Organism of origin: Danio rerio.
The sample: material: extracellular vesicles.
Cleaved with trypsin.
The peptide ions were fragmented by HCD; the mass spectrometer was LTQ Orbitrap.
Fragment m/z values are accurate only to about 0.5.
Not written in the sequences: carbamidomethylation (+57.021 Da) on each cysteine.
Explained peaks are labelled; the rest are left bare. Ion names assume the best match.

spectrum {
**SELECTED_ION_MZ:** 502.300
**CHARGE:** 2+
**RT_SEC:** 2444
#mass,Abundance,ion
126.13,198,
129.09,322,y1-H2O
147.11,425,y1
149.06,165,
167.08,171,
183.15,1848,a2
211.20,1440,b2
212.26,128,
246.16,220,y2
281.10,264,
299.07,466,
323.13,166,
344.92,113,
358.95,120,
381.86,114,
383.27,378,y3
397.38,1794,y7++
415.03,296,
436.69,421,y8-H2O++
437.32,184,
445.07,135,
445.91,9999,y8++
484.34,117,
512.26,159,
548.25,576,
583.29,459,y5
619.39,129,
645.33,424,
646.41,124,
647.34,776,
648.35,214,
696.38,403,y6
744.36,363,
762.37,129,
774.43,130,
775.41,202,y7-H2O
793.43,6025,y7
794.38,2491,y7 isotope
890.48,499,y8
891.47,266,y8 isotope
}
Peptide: IPPLAEHVK (prob. 0.99)
Formula: C47H78N12O12
Theoretical neutral mass: 1002.5862 Da
Share of listed intensity explained: 83%
Bonds covered: 7 of 8
Source protein: Apolipoprotein Bb, tandem duplicate 1 isoform X1 (apobb.1, A0A8M2B7H0)
Organism: Danio rerio
Neutral mass: 1002.585 Da
Order taken from the database: A5-E6